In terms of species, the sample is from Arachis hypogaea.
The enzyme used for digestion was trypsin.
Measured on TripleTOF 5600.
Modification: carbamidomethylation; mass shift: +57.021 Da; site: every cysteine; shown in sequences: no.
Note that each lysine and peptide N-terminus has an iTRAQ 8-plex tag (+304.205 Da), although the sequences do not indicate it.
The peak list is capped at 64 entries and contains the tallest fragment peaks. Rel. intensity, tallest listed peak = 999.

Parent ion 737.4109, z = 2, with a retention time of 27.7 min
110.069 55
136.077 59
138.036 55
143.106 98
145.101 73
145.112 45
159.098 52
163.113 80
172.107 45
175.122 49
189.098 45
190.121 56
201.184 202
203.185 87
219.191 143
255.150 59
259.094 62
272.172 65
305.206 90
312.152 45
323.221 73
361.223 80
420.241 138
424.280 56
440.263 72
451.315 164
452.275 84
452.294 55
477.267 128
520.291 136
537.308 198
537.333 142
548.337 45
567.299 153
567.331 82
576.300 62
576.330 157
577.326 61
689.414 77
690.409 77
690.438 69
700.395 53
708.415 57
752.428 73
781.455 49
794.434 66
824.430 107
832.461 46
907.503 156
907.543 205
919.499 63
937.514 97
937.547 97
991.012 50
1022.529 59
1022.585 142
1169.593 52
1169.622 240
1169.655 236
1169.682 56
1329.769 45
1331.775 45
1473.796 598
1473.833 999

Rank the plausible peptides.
{"FDLSGIPPAPR": "confident, 99%"}

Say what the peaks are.
175.122 y1
272.172 y2
424.280 a1
440.263 y4
452.275 b1
520.291 y5-NH3
537.308 y5
567.299 b2
794.434 y8
824.430 b5
907.543 y9
919.499 b6-H2O
937.514 b6

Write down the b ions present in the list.
b1, b2, b5 and b6.

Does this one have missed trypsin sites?
No missed cleavages.

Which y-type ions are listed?
y1, y2, y4, y5, y8 and y9.